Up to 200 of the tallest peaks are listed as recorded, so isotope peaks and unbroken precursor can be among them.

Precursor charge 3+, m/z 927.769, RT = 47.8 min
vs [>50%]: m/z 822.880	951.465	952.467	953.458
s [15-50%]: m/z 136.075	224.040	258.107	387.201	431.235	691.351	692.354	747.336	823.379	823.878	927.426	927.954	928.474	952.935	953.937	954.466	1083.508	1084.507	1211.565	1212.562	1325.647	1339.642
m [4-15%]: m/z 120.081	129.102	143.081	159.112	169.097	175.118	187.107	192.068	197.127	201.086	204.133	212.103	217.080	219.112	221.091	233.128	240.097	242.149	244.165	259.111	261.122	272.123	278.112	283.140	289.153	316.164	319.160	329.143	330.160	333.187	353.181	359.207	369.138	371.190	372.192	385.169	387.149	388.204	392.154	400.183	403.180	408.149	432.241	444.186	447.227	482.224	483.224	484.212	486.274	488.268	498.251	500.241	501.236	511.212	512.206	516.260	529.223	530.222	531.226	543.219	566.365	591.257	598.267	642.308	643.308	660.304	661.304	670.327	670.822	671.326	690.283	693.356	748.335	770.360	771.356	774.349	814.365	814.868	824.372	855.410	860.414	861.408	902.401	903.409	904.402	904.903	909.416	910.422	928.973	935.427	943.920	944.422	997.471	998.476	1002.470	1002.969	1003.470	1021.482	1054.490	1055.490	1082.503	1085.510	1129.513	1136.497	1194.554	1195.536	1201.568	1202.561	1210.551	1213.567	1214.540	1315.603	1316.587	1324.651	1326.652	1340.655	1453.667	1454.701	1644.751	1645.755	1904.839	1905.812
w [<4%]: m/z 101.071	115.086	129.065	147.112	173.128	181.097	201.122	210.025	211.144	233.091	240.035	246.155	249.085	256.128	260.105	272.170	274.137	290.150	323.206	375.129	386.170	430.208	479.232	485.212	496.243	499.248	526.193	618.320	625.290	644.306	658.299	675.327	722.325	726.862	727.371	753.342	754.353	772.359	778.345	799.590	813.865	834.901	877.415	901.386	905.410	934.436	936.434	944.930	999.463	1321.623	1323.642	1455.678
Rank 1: YNNPAFAVPYPTMNFGHISGGDAANR
ID confidence: firm, 99%
Mods: none
Intensity explained: 28%
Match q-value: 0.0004
Precursor neutral mass: 2780.285 Da
Order not shown by the fragments: Y1-N2, P4-A7, T12-M13, G20-D22, A23-N25
Annotated peaks: F immonium = 120.081, Y immonium = 136.075, y1 = 175.118, DAA internal = 258.107, DAA internal isotope = 259.111, b2-H2O = 260.105, b2 = 278.112, NPA internal = 283.140, AFA internal = 290.150, PAF internal = 316.164, b3-NH3 = 375.129, PAFA internal = 387.201, PAFA internal isotope = 388.204, b3 = 392.154, NPAF internal = 430.208, y4 = 431.235, y4 isotope = 432.241, PTMN internal = 444.186, y10^2+ = 499.248, b5-NH3 = 543.219, PTMNF internal = 591.257, y13^2+ = 658.299, y7 = 660.304, y7 isotope = 661.304, b6-NH3 = 690.283, y8 = 747.336, y8 isotope = 748.335, y15^2+ = 774.349, b7 = 778.345, y16-H2O^2+ = 813.865, y16-NH3^2+ = 814.365, y16-NH3^2+ isotope = 814.868, y16^2+ = 822.880, y16^2+ isotope = 823.379, y16^2+ 2nd isotope = 823.878, y16^2+ 3rd isotope = 824.372, y9 = 860.414, b8 = 877.415, y17^2+ = 904.402, y17^2+ isotope = 904.903, y17^2+ 2nd isotope = 905.410, y18-H2O^2+ = 943.920, y18-NH3^2+ = 944.422, y18-NH3^2+ isotope = 944.930, y18^2+ = 952.935, y10 = 997.471, y19^2+ = 1002.470, y19^2+ isotope = 1002.969, y19^2+ 2nd isotope = 1003.470, y11 = 1054.490, y11 isotope = 1055.490, y12 = 1201.568, y12 isotope = 1202.561, y13 = 1315.603, y16 = 1644.751, y16 isotope = 1645.755
Likely also present: AAEQELQMPYPFNSAR (2+, m/z 926.44): b2 = 143.081, y2 = 246.155, b3 = 272.123, y3 = 333.187, b4 = 400.183, y4 = 447.227, b5 = 529.223, b6 = 642.308, y6 = 691.351, b7 = 770.360, y8 = 951.465, y9 = 1082.503, y11 = 1323.642

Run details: Digest: trypsin. Recorded on Q Exactive HF.